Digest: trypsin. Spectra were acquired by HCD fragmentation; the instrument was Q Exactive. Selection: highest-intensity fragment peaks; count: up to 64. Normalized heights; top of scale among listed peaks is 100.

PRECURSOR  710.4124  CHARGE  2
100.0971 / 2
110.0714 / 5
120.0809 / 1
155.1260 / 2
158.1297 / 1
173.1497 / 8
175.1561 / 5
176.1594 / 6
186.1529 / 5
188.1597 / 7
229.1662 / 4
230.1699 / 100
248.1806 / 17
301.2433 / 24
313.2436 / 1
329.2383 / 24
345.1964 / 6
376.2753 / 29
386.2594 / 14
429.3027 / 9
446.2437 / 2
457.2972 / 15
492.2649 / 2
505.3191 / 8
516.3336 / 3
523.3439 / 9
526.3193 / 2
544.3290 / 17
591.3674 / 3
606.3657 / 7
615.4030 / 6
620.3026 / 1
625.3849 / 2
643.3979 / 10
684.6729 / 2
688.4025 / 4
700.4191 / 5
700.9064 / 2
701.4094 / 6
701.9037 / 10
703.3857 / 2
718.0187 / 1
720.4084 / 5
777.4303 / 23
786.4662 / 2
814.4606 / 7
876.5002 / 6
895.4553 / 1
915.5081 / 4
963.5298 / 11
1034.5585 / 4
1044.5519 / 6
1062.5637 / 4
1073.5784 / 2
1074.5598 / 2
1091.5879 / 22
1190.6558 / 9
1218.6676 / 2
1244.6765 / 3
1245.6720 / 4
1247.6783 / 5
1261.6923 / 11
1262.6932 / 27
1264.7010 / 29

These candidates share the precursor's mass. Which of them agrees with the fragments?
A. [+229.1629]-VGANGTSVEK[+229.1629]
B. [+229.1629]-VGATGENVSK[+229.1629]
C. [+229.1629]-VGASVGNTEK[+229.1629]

C - [+229.1629]-VGASVGNTEK[+229.1629]. The counts of b and y ions that match are 10 for A, 8 for B and 18 for C.

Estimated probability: 99%
Annotated peaks: 230.1699: intact tag; 301.2433: a1; 329.2383: b1; 376.2753: y1; 386.2594: b2; 429.3027: a3; 457.2972: b3; 505.3191: y2; 516.3336: a4; 526.3193: b4-H2O; 544.3290: b4; 606.3657: y3; 615.4030: a5; 625.3849: b5-H2O; 643.3979: b5; 700.4191: b6; 701.4094: p-H2O 2+; 701.9037: p-NH3 2+; 703.3857: y4-NH3; 720.4084: y4; 777.4303: y5; 786.4662: a7; 814.4606: b7; 876.5002: y6; 915.5081: b8; 963.5298: y7; 1034.5585: y8; 1044.5519: b9; 1073.5784: y9-H2O; 1074.5598: y9-NH3; 1091.5879: y9